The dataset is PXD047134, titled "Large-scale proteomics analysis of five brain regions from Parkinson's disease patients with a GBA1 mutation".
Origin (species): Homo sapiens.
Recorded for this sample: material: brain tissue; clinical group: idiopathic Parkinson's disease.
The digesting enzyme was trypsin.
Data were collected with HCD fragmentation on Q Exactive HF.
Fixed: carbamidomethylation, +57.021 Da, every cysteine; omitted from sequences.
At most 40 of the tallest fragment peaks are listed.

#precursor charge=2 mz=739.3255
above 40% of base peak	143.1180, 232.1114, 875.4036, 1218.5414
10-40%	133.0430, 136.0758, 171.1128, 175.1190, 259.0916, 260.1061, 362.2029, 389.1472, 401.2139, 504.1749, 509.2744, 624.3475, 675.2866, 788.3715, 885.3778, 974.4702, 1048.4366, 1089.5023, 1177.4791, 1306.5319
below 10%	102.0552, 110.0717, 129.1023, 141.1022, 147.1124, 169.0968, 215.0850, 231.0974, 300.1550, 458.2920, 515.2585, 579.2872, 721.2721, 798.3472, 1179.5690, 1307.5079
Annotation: 175.1190 y1; 401.2139 y3; 515.2585 y4; 675.2866 y5; 788.3715 y6; 875.4036 y7; 974.4702 y8; 1089.5023 y9; 1218.5414 y10; 260.1061 b2; 389.1472 b3; 504.1749 b4; 133.0430 a1; 232.1114 a2; 102.0552 E immonium
ID: CVEDVSLCNPER [99%]
Modified residues: only the fixed ones
Elemental formula: C58H96N18O23S2
Calculated mass: 1476.6337 Da
Precursor mass error: +1.8 ppm
Cleavages seen: 9 of 11
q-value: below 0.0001
Protein match: BTB/POZ domain-containing protein 8 (BTBD8, Q5XKL5)
Protein positions: 1141-1152
Taxon: Homo sapiens
Measured neutral mass: 1476.636 Da
Stretches of unproven order: C1-V2, P10-E11